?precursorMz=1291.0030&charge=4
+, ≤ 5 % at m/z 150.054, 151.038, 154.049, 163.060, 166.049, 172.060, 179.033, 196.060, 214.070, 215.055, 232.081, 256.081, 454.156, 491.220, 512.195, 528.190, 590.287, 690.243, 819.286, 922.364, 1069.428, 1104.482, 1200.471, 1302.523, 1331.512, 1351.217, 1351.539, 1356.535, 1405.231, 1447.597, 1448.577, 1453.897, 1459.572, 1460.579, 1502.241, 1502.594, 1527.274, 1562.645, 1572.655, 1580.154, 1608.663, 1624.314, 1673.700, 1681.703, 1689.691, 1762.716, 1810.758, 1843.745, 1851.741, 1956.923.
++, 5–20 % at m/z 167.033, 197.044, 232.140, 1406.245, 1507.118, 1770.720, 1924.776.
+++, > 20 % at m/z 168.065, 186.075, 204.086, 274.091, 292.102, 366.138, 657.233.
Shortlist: no reliable match

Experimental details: enzyme=trypsin. Spectra were acquired by HCD fragmentation.